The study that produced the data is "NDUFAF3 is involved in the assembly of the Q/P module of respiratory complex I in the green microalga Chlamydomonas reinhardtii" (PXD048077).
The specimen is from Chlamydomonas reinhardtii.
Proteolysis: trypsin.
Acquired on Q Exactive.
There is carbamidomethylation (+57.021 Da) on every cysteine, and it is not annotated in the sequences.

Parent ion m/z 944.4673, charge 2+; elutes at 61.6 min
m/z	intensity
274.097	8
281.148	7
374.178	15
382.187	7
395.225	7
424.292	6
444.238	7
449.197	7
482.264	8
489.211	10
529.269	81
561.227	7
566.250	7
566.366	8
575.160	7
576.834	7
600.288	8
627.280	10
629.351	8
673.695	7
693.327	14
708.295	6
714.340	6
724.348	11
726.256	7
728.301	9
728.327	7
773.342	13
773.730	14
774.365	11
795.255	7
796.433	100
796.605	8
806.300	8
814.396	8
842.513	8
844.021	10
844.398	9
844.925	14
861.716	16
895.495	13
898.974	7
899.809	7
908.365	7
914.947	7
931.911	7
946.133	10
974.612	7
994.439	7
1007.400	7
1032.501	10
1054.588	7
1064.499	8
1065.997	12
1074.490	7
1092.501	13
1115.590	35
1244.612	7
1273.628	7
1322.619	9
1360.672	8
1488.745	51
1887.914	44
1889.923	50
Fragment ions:
y_8: 796.433
y_5: 529.269
y_14: 1488.745
parent: 1887.914
y_11: 1115.590
b_10: 1092.501
b_7: 773.342
y_9: 895.495
b_6-17: 627.280
a_10: 1064.499
b_10-18: 1074.490
y_12: 1244.612
Best hit: EGVNPFEGYVPAVPAGER
Estimated confidence: 0.90
Modifications: none
Formula: C85H126N22O27
Calculated monoisotopic mass: 1886.9163 Da
Precursor mass error: +2.0 ppm
Matched intensity: 44%
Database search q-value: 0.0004
Protein match: UTP-monosaccharide-1-phosphate uridylyltransferase (CHLRE_14g621751v5, A0A2K3CY14)
Location: 180-197
Organism: Chlamydomonas reinhardtii
Order not shown by the fragments: E1-N4, P5-F6, G8-Y9, P11-V13, P14-R18